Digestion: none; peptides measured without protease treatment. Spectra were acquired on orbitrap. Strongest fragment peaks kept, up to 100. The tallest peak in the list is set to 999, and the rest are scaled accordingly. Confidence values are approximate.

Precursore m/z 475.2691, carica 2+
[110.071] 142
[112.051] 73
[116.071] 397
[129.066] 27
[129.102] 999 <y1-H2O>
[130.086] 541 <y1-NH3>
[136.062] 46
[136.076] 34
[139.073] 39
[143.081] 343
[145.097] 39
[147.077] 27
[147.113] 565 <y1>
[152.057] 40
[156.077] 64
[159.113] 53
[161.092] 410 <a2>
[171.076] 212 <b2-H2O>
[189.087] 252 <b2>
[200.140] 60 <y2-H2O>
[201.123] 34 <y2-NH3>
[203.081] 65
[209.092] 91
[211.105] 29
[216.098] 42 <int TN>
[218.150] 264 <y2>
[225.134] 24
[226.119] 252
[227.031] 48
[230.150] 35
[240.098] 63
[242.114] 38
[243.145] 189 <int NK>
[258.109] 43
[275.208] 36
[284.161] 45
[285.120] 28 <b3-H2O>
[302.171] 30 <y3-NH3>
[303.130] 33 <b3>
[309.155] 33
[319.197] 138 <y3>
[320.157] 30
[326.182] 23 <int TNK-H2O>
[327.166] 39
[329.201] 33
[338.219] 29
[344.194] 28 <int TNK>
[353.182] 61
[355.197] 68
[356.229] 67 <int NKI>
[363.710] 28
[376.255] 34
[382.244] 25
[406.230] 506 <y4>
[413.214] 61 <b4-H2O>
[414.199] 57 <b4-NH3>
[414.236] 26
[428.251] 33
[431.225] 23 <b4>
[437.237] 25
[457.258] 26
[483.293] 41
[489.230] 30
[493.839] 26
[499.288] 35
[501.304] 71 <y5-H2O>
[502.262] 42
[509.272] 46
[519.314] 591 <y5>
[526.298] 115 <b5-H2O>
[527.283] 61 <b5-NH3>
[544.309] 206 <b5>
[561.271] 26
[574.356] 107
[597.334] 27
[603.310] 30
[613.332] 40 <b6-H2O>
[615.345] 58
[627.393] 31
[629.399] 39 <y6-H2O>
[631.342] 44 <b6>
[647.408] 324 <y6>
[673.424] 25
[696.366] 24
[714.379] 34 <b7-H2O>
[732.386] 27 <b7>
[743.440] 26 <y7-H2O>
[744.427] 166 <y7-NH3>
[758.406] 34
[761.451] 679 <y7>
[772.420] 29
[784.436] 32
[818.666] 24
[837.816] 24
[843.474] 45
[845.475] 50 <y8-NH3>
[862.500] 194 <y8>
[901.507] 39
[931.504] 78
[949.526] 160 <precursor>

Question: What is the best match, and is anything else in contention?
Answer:
#1 STNKISTAK, 99%

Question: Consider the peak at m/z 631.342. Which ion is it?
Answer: The annotation at m/z 631.342 is b6, which stands for the first 6 residues (STNKIS), charge 1+.